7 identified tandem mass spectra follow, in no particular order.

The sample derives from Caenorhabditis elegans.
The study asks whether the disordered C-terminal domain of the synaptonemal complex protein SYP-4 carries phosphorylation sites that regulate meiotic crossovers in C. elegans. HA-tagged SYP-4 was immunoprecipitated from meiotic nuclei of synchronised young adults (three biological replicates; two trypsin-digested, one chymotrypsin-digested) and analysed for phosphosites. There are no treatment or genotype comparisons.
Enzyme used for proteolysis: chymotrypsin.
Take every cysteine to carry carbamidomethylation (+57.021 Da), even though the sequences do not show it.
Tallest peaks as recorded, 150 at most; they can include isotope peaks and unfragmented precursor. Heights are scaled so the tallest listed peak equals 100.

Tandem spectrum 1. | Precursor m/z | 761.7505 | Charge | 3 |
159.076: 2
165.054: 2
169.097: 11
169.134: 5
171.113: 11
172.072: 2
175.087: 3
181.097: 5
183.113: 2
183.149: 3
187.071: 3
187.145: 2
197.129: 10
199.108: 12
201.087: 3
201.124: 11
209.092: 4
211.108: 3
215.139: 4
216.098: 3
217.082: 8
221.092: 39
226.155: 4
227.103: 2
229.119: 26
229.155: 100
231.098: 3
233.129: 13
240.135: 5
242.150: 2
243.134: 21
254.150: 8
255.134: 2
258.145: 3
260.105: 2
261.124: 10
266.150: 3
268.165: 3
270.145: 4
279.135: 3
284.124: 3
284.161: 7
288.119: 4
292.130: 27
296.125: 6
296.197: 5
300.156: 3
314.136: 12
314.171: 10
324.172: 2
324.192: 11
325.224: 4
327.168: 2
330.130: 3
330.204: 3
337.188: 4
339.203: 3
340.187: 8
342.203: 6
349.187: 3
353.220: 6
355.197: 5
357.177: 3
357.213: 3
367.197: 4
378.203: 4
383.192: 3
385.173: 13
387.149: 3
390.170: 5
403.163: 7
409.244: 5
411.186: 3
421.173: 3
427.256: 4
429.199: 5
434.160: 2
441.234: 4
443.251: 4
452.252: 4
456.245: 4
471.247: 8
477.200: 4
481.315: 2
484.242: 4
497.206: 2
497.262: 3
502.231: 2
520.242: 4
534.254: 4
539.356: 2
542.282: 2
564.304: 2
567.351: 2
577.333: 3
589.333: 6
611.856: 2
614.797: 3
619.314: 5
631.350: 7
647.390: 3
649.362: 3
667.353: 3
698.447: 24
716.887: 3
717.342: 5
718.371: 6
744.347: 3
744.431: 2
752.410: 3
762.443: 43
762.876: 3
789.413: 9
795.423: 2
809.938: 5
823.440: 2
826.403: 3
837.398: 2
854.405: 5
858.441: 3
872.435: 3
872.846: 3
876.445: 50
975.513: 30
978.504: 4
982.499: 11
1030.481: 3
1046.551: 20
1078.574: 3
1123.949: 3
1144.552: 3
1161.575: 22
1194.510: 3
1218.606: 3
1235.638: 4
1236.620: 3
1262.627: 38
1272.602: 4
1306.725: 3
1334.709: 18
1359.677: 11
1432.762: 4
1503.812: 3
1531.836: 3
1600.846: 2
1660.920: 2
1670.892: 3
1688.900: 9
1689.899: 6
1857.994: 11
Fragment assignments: [(229.155, "y(2)+"), (330.204, "y(3)+"), (427.256, "y(4)+"), (258.145, "b(2)+"), (357.213, "b(3)+"), (717.342, "b(7)+"), (854.405, "b(8)+"), (982.499, "b(9)+"), (1235.638, "b(12)+"), (1334.709, "b(13)+"), (1688.900, "b(17)+"), (409.244, "y(4)-H2O+"), (577.333, "y(6)-H2O+"), (240.135, "b(2)-H2O+"), (339.203, "b(3)-H2O+"), (340.187, "b(3)-NH3+"), (441.234, "b(4)-NH3+"), (1218.606, "b(12)-NH3+"), (1600.846, "b(16)-NH3+"), (1670.892, "b(17)-H2O+"), (826.403, "a(8)+"), (254.150, "internal PGV"), (266.150, "internal PAP"), (270.145, "internal APT"), (284.161, "internal PVS"), (296.197, "internal VVP"), (327.168, "internal SAPA"), (337.188, "internal APAP"), (353.220, "internal PGVV"), (355.197, "internal PVSA"), (367.197, "internal PAPT"), (452.252, "internal PVSAP"), (1689.899, "b(17)+ M+1")]
Putative peptide: KEVTGSDHKPGVVPVSAPAPTPL [highly likely]
PTMs: none; Monoisotopic mass: 2282.2270 Da; Source protein: glutamate--tRNA ligase (ears-1, Q23315); Species: Caenorhabditis elegans

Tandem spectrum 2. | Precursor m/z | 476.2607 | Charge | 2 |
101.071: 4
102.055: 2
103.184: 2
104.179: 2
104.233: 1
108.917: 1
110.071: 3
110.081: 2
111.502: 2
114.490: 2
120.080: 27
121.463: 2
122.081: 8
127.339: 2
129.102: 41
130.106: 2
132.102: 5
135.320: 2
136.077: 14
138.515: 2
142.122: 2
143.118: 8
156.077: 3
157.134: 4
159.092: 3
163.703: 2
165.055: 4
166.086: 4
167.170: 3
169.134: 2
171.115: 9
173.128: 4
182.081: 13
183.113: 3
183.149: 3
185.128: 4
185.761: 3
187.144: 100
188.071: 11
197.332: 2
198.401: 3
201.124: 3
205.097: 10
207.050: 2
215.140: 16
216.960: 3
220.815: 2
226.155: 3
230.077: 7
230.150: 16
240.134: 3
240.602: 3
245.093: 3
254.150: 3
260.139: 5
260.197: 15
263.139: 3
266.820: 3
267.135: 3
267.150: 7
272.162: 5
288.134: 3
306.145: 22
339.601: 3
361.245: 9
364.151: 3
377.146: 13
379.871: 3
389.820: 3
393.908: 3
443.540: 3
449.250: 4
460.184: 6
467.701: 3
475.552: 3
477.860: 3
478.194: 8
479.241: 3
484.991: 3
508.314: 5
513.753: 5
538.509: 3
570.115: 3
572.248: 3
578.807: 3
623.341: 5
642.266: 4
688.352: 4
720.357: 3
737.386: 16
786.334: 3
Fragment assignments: [(132.102, "y(1)+"), (260.197, "y(2)+"), (361.245, "y(3)+"), (508.314, "y(4)+"), (623.341, "y(5)+"), (737.386, "y(6)+"), (215.140, "b(2)+"), (720.357, "y(6)-NH3+"), (187.144, "a(2)+"), (364.151, "internal DFT"), (377.146, "internal NDF"), (478.194, "internal NDFT"), (120.080, "immonium F")]
Putative peptide: TLNDFTKL [almost certain]
PTMs: none; Monoisotopic mass: 950.5073 Da; Source protein: Cyclin-dependent kinase 1 (cdk-1, P34556); Species: Caenorhabditis elegans

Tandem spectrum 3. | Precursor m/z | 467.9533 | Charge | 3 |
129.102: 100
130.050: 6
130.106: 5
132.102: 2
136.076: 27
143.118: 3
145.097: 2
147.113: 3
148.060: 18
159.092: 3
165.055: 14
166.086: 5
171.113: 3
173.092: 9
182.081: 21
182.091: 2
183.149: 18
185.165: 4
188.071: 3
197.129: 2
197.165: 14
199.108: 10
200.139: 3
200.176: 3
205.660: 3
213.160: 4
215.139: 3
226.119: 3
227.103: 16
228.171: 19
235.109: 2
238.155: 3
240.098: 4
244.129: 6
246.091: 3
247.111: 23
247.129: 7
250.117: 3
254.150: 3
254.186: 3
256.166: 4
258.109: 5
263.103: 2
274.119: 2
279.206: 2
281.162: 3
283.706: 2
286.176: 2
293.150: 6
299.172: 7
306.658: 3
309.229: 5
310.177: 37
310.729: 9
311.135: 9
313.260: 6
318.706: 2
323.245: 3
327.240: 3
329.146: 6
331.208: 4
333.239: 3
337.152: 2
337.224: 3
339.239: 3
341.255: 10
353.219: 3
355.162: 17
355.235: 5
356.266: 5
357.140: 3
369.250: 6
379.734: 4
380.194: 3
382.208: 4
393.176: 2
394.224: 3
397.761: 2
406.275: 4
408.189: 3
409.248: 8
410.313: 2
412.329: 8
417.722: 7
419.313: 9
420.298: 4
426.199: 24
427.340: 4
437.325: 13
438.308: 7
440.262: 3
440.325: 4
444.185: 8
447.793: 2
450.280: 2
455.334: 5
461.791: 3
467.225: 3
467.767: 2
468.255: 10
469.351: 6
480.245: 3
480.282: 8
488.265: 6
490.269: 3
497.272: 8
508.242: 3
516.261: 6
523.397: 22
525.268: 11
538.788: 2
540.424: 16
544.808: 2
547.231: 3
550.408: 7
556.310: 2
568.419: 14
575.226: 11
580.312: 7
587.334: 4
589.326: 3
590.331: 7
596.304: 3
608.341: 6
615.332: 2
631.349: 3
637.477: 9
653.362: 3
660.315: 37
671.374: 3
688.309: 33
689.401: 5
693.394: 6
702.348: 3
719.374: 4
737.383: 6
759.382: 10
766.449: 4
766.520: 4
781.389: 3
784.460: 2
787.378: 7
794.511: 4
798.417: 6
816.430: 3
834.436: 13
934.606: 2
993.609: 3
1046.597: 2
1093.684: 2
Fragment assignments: [(182.081, "y(1)+"), (310.177, "y(2)+"), (409.248, "y(3)+"), (480.282, "y(4)+"), (608.341, "y(5)+"), (737.383, "y(6)+"), (834.436, "y(7)+"), (417.722, "y(7)++"), (1046.597, "y(9)+"), (228.171, "b(2)+"), (356.266, "b(3)+"), (455.334, "b(4)+"), (568.419, "b(5)+"), (333.239, "b(6)++"), (794.511, "b(7)+"), (397.761, "b(7)++"), (461.791, "b(8)++"), (993.609, "b(9)+"), (293.150, "y(2)-NH3+"), (719.374, "y(6)-H2O+"), (816.430, "y(7)-H2O+"), (339.239, "b(3)-NH3+"), (437.325, "b(4)-H2O+"), (438.308, "b(4)-NH3+"), (550.408, "b(5)-H2O+"), (200.176, "a(2)+"), (427.340, "a(4)+"), (540.424, "a(5)+"), (766.520, "a(7)+"), (299.172, "internal QAV"), (311.135, "internal EQA-H2O"), (327.240, "internal VKV"), (329.146, "internal EQA"), (337.152, "internal PEQ-H2O"), (341.255, "internal KVL"), (355.162, "internal PEQ"), (426.199, "internal PEQA"), (440.325, "internal VKVL"), (525.268, "internal PEQAV"), (653.362, "internal PEQAVK"), (136.076, "immonium Y")]
Putative peptide: KVKVLPEQAVKY [almost certain]
PTMs: none; Monoisotopic mass: 1400.8391 Da; Source protein: Propionyl-CoA carboxylase alpha chain, mitochondrial (pcca-1, Q19842); Species: Caenorhabditis elegans

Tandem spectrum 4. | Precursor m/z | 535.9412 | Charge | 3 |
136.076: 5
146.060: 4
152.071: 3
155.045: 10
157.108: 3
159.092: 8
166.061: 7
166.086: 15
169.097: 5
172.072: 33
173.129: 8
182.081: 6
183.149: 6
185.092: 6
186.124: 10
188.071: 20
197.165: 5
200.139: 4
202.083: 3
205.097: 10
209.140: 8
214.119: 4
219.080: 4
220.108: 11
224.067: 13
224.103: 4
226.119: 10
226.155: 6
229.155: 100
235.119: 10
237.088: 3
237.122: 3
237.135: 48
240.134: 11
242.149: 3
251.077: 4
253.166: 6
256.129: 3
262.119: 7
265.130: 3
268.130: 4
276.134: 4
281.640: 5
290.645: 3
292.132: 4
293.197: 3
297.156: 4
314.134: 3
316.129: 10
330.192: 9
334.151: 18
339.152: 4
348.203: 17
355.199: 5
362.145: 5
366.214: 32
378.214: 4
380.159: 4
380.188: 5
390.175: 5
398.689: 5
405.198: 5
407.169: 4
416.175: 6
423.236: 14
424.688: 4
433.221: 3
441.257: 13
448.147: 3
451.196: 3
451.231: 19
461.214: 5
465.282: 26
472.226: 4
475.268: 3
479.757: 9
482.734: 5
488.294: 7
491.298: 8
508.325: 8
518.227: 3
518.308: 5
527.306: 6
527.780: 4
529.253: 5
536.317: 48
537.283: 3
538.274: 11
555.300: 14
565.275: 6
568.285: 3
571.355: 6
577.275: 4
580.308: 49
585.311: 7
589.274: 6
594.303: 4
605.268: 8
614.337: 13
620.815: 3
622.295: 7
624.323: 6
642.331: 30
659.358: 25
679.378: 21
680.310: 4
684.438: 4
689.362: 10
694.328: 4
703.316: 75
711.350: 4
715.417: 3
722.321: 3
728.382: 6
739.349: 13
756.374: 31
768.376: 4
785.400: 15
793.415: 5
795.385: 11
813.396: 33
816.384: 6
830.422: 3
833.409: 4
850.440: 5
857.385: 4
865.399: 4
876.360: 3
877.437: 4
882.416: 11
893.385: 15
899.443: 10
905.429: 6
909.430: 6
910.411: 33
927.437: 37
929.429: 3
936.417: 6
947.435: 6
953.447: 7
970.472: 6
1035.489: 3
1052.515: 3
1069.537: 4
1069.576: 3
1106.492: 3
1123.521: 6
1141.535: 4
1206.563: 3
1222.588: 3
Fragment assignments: [(229.155, "y(2)+"), (366.214, "y(3)+"), (465.282, "y(4)+"), (580.308, "y(5)+"), (679.378, "y(6)+"), (793.415, "y(7)+"), (850.440, "y(8)+"), (172.072, "b(2)+"), (441.257, "b(4)+"), (555.300, "b(5)+"), (642.331, "b(6)+"), (756.374, "b(7)+"), (813.396, "b(8)+"), (927.437, "b(9)+"), (1141.535, "b(11)+"), (348.203, "y(3)-H2O+"), (833.409, "y(8)-NH3+"), (155.045, "b(2)-NH3+"), (268.130, "b(3)-NH3+"), (538.274, "b(5)-NH3+"), (624.323, "b(6)-H2O+"), (739.349, "b(7)-NH3+"), (795.385, "b(8)-H2O+"), (398.689, "b(8)-NH3++"), (909.430, "b(9)-H2O+"), (910.411, "b(9)-NH3+"), (1123.521, "b(11)-H2O+"), (1222.588, "b(12)-H2O+"), (527.306, "a(5)+"), (614.337, "a(6)+"), (728.382, "a(7)+"), (785.400, "a(8)+"), (899.443, "a(9)+"), (186.124, "internal NV-CO"), (202.083, "internal NS"), (209.140, "internal VH-CO"), (214.119, "internal NV"), (235.119, "internal HP"), (237.135, "internal VH"), (451.231, "internal VDVH"), (472.226, "internal RNSN")]
Putative peptide: GNLRNSNGNVDVHPL [almost certain]
PTMs: none; Monoisotopic mass: 1604.8019 Da; Source protein: Regulator of chromosome condensation (ran-3, Q18211); Species: Caenorhabditis elegans

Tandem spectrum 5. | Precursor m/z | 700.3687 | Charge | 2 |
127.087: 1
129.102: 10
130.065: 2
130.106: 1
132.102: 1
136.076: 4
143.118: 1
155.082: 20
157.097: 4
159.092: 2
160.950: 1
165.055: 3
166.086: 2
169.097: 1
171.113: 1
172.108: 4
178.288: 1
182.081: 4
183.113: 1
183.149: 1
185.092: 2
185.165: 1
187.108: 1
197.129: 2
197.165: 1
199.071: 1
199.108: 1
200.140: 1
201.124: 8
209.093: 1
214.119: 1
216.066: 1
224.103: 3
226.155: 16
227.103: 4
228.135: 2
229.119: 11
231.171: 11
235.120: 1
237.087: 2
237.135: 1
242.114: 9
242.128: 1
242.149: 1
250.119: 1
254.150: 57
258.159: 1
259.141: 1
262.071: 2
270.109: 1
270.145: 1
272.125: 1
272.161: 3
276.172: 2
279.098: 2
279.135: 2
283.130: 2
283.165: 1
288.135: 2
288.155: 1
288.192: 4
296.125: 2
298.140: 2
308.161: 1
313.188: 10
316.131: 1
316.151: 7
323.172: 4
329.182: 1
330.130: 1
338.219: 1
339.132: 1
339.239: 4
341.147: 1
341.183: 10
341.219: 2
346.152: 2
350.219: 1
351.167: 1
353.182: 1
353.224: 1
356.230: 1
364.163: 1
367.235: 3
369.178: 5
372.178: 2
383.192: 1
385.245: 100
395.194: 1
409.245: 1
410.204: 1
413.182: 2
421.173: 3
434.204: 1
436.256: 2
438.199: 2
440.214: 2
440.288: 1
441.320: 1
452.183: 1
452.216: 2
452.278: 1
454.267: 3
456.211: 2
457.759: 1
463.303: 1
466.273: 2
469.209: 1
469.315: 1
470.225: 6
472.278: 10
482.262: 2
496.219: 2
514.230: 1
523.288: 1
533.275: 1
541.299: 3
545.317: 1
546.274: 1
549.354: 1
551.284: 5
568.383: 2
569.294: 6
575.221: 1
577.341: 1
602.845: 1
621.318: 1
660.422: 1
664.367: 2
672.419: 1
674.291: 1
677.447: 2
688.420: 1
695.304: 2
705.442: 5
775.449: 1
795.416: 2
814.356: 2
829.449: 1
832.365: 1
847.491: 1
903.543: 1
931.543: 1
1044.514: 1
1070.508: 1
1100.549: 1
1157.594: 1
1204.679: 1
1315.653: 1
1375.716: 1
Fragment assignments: [(182.081, "y(1)+"), (283.130, "y(2)+"), (469.209, "y(3)+"), (695.304, "y(5)+"), (832.365, "y(6)+"), (1044.514, "y(8)+"), (1157.594, "y(9)+"), (356.230, "b(3)+"), (469.315, "b(4)+"), (568.383, "b(5)+"), (705.442, "b(6)+"), (353.224, "b(6)++"), (931.543, "b(8)+"), (466.273, "b(8)++"), (814.356, "y(6)-H2O+"), (338.219, "b(3)-H2O+"), (688.420, "b(6)-NH3+"), (457.759, "b(8)-NH3++"), (441.320, "a(4)+"), (677.447, "a(6)+"), (903.543, "a(8)+"), (136.076, "immonium Y"), (159.092, "immonium W")]
Putative peptide: KNILVHPEWTY [highly likely]
PTMs: none; Monoisotopic mass: 1398.7296 Da; Source protein: Mitochondrial import inner membrane translocase subunit TIM50 (scpl-4, Q22647); Species: Caenorhabditis elegans

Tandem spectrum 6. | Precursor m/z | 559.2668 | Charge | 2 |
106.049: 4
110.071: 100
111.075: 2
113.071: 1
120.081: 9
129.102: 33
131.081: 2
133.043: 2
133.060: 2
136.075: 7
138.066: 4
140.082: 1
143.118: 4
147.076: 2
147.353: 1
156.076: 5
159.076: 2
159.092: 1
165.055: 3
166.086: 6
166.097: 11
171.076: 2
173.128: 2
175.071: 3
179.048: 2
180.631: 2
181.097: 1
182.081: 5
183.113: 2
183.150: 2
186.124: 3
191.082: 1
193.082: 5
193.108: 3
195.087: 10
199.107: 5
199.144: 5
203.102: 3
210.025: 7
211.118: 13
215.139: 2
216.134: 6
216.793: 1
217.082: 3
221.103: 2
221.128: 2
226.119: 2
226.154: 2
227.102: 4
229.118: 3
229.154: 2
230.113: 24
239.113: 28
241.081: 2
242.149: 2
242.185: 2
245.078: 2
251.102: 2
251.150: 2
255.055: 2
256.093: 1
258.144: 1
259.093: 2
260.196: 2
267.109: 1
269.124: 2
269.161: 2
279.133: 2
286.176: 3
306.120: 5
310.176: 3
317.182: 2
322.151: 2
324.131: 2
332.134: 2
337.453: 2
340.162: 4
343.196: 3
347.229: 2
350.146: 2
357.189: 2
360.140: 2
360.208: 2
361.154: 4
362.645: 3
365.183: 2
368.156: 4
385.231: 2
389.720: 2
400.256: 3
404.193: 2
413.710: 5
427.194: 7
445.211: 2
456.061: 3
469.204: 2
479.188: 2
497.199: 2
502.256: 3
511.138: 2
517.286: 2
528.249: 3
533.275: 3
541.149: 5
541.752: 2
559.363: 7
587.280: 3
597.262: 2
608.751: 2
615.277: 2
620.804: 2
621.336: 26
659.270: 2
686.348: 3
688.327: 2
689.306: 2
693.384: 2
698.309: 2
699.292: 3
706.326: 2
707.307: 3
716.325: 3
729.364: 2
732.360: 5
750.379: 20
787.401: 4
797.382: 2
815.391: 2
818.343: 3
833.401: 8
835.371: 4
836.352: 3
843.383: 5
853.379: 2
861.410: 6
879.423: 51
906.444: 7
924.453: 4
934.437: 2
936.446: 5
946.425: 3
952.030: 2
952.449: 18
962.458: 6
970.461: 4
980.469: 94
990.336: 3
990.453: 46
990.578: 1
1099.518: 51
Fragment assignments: [(166.086, "y(1)+"), (621.336, "y(5)+"), (750.379, "y(6)+"), (879.423, "y(7)+"), (980.469, "y(8)+"), (239.113, "b(2)+"), (368.156, "b(3)+"), (497.199, "b(4)+"), (853.379, "b(7)+"), (427.194, "b(7)++"), (952.449, "b(8)+"), (533.275, "y(4)-NH3+"), (732.360, "y(6)-H2O+"), (861.410, "y(7)-H2O+"), (962.458, "y(8)-H2O+"), (221.103, "b(2)-H2O+"), (350.146, "b(3)-H2O+"), (479.188, "b(4)-H2O+"), (706.326, "b(6)-H2O+"), (707.307, "b(6)-NH3+"), (835.371, "b(7)-H2O+"), (836.352, "b(7)-NH3+"), (934.437, "b(8)-H2O+"), (211.118, "a(2)+"), (340.162, "a(3)+"), (469.204, "a(4)+"), (924.453, "a(8)+"), (229.118, "internal EV"), (241.081, "internal EE-H2O"), (259.093, "internal EE"), (357.189, "internal EAR"), (360.140, "internal TEE"), (110.071, "immonium H"), (120.081, "immonium F"), (111.075, "immonium H M+1")]
Putative peptide: HTEEAREVF [almost certain]
PTMs: none; Monoisotopic mass: 1116.5200 Da; Source protein: Lysine--tRNA ligase (kars-1, Q22099); Species: Caenorhabditis elegans

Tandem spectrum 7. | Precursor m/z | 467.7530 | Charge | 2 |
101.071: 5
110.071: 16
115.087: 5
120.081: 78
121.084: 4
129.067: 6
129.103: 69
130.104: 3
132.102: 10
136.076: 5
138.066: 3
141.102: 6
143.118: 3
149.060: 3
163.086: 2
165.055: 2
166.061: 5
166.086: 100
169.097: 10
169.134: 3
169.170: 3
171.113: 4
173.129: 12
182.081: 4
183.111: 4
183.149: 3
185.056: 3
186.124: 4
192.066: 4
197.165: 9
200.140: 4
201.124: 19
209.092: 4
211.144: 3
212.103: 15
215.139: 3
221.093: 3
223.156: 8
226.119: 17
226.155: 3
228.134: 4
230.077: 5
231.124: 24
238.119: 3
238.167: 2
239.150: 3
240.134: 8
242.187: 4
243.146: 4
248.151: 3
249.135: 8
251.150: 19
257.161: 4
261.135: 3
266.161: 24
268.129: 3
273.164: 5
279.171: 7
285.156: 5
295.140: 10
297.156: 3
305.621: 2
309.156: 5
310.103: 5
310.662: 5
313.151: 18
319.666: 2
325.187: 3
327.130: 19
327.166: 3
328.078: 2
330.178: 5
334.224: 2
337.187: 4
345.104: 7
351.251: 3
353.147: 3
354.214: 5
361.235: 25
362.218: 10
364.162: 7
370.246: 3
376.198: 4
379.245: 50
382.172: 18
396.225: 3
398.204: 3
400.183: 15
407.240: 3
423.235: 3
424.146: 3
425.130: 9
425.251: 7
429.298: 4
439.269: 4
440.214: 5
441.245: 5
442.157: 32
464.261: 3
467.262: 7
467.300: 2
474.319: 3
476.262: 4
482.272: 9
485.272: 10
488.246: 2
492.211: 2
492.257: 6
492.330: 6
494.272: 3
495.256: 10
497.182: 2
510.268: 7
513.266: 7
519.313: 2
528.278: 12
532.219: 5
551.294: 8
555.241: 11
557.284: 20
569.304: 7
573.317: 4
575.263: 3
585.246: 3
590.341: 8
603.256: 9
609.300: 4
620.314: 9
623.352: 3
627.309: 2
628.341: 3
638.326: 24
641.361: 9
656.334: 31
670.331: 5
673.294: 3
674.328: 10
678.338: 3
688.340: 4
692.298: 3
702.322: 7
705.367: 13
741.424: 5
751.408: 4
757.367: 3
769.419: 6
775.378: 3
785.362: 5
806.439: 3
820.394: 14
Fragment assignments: [(166.086, "y(1)+"), (279.171, "y(2)+"), (806.439, "y(8)+"), (129.067, "b(2)+"), (257.161, "b(3)+"), (354.214, "b(4)+"), (425.251, "b(5)+"), (482.272, "b(6)+"), (569.304, "b(7)+"), (285.156, "b(7)++"), (656.334, "b(8)+"), (769.419, "b(9)+"), (239.150, "b(3)-H2O+"), (240.134, "b(3)-NH3+"), (337.187, "b(4)-NH3+"), (407.240, "b(5)-H2O+"), (464.261, "b(6)-H2O+"), (551.294, "b(7)-H2O+"), (638.326, "b(8)-H2O+"), (319.666, "b(8)-H2O++"), (751.408, "b(9)-H2O+"), (101.071, "a(2)+"), (628.341, "a(8)+"), (741.424, "a(9)+"), (226.119, "internal PAG"), (313.151, "internal PAGS"), (400.183, "internal PAGSS"), (513.266, "internal PAGSSL"), (120.081, "immonium F"), (121.084, "immonium F M+1")]
Putative peptide: GAKPAGSSLF [almost certain]
PTMs: none; Monoisotopic mass: 933.4920 Da; Source protein: Nuclear pore complex protein Nup98-Nup96 (npp-10, G5EEH9); Species: Caenorhabditis elegans